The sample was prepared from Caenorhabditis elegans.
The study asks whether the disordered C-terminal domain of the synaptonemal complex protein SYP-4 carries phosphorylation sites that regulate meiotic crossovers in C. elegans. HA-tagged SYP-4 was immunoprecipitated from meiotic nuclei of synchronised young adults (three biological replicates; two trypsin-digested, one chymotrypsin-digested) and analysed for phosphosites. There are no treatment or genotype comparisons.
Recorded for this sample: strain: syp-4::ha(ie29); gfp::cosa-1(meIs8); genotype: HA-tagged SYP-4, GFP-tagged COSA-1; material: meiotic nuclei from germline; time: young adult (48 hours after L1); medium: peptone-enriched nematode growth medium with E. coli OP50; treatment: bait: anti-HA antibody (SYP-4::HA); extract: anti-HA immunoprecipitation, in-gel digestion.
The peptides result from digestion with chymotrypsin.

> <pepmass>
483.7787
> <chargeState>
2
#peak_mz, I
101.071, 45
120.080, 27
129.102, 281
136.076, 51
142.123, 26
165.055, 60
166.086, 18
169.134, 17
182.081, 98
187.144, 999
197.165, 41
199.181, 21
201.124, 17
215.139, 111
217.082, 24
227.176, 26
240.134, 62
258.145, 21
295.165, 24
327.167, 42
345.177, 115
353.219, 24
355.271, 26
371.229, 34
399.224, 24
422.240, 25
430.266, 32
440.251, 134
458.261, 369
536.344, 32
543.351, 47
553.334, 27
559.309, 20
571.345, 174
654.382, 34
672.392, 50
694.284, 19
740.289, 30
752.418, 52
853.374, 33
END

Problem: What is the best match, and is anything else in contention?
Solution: TLSEKILY 85%; ITSGVITLY 10%
Another sequence also explains some of the peaks.

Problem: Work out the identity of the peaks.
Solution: 182.081: y1, 295.165: y2, 536.344: y4, 752.418: y6, 215.139: b2, 559.309: b5, 672.392: b6, 654.382: b6-H2O, 187.144: a2, 199.181: internal IL-CO, 201.124: internal LS, 217.082: internal SE, 227.176: internal IL, 240.134: internal EK-H2O, 258.145: internal EK, 327.167: internal SEK-H2O, 345.177: internal SEK, 353.219: internal EKI-H2O, 355.271: internal KIL, 371.229: internal EKI, 458.261: internal LSEK, 136.076: immonium Y

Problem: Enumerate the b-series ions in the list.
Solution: b2, b5 and b6.

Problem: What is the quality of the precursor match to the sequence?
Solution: The mass error is -0.5 ppm, as the calculated m/z is 483.7790.

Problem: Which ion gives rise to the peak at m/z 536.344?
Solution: It is y4 at m/z 536.344: the last 4 residues (KILY), charge 1+.

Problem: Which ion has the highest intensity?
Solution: The peak at m/z 187.144 comes from a2, that is, the first 2 residues (TL), charge 1+, minus CO.